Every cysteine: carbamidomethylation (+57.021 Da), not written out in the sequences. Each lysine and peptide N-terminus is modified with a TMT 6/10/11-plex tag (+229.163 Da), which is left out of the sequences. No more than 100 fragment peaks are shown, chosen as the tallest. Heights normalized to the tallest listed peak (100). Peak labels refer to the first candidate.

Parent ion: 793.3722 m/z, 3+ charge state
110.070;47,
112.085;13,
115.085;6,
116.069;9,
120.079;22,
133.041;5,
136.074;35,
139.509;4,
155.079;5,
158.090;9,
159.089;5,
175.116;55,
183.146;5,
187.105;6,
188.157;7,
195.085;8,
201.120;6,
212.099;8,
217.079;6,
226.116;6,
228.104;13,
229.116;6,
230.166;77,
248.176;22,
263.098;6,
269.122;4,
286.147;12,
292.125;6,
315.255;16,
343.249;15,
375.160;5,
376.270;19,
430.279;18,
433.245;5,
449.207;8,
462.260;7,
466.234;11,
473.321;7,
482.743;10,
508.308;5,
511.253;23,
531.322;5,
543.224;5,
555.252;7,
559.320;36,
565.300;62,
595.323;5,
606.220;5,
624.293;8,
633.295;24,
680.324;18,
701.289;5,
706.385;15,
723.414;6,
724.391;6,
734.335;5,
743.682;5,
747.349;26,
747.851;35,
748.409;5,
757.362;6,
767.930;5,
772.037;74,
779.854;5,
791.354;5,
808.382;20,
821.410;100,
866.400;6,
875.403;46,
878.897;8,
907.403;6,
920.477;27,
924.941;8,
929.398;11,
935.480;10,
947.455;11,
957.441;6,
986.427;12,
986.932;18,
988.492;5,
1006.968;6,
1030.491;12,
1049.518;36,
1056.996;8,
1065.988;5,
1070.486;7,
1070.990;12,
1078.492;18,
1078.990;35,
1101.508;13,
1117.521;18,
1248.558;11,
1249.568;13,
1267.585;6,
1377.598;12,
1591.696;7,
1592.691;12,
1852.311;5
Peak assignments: 175.116 = y1 +R, 466.234 = y3 +YQ, 565.300 = y4 +V, 680.324 = y5 +D, 808.382 = y6 +Q, 482.743 = y7++ +R, 343.249 = b1 +L, 430.279 = b2 +S, 559.320 = b3 +E, 706.385 = b4 +F, 821.410 = b5 +D, 920.477 = b6 +V, 1049.518 = b7 +E, 907.403 = b13++, 158.090 = y1-NH3, 286.147 = y2-NH3, 449.207 = y3-NH3, 791.354 = y6-NH3, 947.455 = y7-NH3, 1078.492 = y8-NH3, 315.255 = a1, 531.322 = a3, 772.037 = p-CH4SO+++, 112.085 = immonium R-NH3, 120.079 = immonium F, 136.074 = immonium Y, 230.166 = cleaved tag
ID: LSEFDVEM(ox)SMRQDVYQR, 55%; LSEFDVEMSM(ox)RQDVYQR, 40%
The site of the modification is ambiguous.
From protein: Thimet oligopeptidase (Thop1, Q8C1A5); Measured neutral mass: 2377.095 Da

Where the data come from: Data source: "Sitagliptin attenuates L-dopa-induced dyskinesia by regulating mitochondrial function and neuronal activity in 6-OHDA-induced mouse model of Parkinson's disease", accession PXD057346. Origin (species): Mus musculus. Sample conditions: run type: fraction series; material: striatum; mixed conditions: vehicle + L-dopa and sitagliptin + L-dopa; fraction: fraction 11. Protein cleavage by trypsin. The spectra come from Orbitrap Exploris 240, and fragmentation was by HCD.